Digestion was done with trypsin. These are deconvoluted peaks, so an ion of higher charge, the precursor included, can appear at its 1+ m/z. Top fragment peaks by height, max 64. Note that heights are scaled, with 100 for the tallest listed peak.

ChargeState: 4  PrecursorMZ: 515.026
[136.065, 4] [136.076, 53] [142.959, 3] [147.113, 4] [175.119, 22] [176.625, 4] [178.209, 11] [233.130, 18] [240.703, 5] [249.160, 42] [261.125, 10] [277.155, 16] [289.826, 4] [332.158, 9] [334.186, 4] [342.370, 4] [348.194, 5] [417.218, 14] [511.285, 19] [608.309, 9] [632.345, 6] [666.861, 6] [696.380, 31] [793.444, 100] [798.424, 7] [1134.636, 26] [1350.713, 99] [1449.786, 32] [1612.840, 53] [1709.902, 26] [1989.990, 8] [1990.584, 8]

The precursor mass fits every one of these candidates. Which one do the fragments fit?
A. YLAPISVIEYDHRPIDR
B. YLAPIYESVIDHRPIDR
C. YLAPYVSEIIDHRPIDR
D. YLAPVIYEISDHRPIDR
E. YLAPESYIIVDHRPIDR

Answer: C (YLAPYVSEIIDHRPIDR). b and y ions with a match: 6 for A, 7 for B, 12 for C, 6 for D and 6 for E.

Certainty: 0.99
Annotation:
136.08: imm. Y
175.12: y1
233.13: internal-PY-CO
249.16: a2
261.13: internal-PY
277.16: b2
332.16: internal-APY
348.19: b3
511.29: y8²⁺
608.31: b5
632.35: y10²⁺
666.86: y11-H2O²⁺
793.44: y6
1134.64: y9
1350.71: y11
1449.79: y12
1612.84: y13
1709.90: y14